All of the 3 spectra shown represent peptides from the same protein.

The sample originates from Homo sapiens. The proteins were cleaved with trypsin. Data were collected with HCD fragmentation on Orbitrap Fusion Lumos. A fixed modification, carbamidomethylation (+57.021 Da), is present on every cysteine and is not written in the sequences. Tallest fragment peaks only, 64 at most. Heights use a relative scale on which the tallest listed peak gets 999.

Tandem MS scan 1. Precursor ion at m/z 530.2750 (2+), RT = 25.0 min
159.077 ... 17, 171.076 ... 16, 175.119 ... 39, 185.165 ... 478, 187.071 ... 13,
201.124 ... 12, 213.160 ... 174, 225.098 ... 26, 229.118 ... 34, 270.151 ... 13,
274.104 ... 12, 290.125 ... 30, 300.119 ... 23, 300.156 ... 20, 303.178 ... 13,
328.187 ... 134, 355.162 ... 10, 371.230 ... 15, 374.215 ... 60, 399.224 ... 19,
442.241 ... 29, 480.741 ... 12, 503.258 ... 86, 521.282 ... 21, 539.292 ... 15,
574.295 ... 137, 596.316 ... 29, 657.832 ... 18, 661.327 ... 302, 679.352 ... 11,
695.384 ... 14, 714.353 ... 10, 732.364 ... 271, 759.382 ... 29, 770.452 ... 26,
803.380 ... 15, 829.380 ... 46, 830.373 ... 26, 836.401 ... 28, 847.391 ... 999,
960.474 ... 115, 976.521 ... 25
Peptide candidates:
  VLN[+0.9840]ASAEAQR - 0.99
Fragment ions:
| m/z | ion |
|---|---|
| 847.391 | y8 |
| 185.165 | a2 |
| 661.327 | y6 |
| 732.364 | y7 |
| 213.160 | b2 |
| 574.295 | y5 |
| 328.187 | b3 |
| 960.474 | y9 |
| 503.258 | y4 |
| 374.215 | y3 |
| 829.380 | y8-H2O |
| 175.119 | y1 |
| 229.118 | int. LN[+0.9840] |
| 830.373 | y8-NH3 |
| 300.156 | int. LN[+0.9840]A |
| 399.224 | b4 |
| 159.077 | int. AS |
| 371.230 | a4 |
| 303.178 | y2 |
| 187.071 | int. N[+0.9840]A |
| 480.741 | y9++ |
| 274.104 | int. N[+0.9840]AS |
| 201.124 | int. LN[+0.9840]-CO |
| 714.353 | y7-H2O |

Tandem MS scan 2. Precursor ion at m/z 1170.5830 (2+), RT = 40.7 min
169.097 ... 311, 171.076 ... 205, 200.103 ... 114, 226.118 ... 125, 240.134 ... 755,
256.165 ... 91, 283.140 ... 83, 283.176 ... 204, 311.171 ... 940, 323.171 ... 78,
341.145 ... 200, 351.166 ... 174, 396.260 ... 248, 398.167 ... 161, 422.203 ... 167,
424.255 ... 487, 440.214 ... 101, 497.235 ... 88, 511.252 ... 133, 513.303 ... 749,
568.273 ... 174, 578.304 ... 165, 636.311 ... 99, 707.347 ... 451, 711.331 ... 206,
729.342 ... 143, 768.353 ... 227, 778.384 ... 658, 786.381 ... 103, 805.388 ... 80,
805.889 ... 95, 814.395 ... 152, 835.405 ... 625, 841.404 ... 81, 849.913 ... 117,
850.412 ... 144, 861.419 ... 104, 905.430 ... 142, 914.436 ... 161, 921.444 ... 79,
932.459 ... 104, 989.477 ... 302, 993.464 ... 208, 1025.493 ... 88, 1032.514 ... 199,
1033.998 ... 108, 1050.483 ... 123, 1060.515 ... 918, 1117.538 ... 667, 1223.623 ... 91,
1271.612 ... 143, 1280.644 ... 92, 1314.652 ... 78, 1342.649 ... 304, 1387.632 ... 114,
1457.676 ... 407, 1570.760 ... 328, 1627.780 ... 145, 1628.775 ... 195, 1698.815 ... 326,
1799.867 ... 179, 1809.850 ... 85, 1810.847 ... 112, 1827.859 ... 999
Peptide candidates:
  AQLQHEAGPGAGPGADLGAEPAAALA - 0.99
Fragment ions:
| m/z | ion |
|---|---|
| 1827.859 | b20 |
| 311.171 | int. PAAA |
| 1060.515 | b11 |
| 240.134 | int. PAA |
| 513.303 | y6 |
| 1117.538 | b12 |
| 778.384 | b7 |
| 835.405 | b8 |
| 424.255 | int. PAAAL |
| 707.347 | b6 |
| 1457.676 | b16 |
| 1570.760 | b17 |
| 1698.815 | b19 |
| 169.097 | int. PA |
| 1342.649 | b15 |
| 989.477 | b10 |
| 341.145 | int. PGAD |
| 1628.775 | b18 M+1 |
| 1799.867 | a20 |
| 578.304 | b5 |
| 914.436 | b20++ |
| 814.395 | b18++ |
| 1627.780 | b18 |
| 850.412 | b19++ M+1 |
| 729.342 | b16++ |
| 1271.612 | b14 |
| 905.430 | b20-H2O++ |
| 511.252 | int. PGADLG |
| 226.118 | int. AGP |
| 849.913 | b19++ |
| 200.103 | b2 |
| 1810.847 | b20-NH3 |
| 1033.998 | b23++ |
| 932.459 | b9 |
| 636.311 | b14++ |
| 805.889 | b18-H2O++ M+1 |
| 1280.644 | y15 |
| 256.165 | y3-H2O |
| 1223.623 | y14 |
| 1025.493 | b23-NH3++ |
| 1809.850 | b20-H2O |
| 283.140 | int. AGPG |
| 841.404 | b19-NH3++ |
| 805.388 | b18-H2O++ |
| 1314.652 | a15 |

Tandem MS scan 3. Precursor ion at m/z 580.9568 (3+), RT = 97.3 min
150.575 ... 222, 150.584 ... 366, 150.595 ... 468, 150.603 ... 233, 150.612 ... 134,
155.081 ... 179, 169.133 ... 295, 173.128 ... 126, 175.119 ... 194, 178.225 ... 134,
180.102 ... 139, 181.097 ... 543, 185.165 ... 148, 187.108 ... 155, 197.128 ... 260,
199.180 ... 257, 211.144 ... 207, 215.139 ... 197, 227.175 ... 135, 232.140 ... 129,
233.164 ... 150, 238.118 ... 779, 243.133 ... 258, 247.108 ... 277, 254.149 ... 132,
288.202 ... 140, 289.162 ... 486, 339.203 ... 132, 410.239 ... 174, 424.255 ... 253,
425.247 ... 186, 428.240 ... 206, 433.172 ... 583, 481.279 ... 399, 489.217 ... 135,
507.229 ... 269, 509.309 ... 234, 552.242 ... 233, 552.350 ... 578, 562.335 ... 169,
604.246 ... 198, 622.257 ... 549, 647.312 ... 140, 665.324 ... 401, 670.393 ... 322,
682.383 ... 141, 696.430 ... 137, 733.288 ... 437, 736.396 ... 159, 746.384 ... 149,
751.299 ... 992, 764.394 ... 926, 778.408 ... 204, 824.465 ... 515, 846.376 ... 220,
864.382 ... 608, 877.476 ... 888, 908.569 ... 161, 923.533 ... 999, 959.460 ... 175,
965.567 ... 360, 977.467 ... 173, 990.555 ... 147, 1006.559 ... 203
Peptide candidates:
  GDHELLVLLEDW[+31.9898]GGR - 0.90
Fragment ions:
| m/z | ion |
|---|---|
| 751.299 | y6 |
| 764.394 | b7 |
| 877.476 | b8 |
| 864.382 | y7 |
| 622.257 | y5 |
| 289.162 | y3 |
| 733.288 | y6-H2O |
| 665.324 | b6 |
| 507.229 | y4 |
| 552.242 | b5 |
| 846.376 | y7-H2O |
| 604.246 | y5-H2O |
| 175.119 | y1 |
| 959.460 | y8-H2O |
| 977.467 | y8 |
| 736.396 | a7 |
| 746.384 | b7-H2O |
| 990.555 | b9 |
| 647.312 | b6-H2O |
| 489.217 | y4-H2O |
| 232.140 | y2 |

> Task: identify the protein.
Angiopoietin-related protein 6 (ANGPTL6, Q8NI99).

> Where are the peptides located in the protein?
AQLQHEAGPGAGPGADLGAEPAAALA (112-137), VLNASAEAQR (143-152), GDHELLVLLEDWGGR (341-355).

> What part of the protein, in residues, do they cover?
11% coverage, from 51 of 470 residues.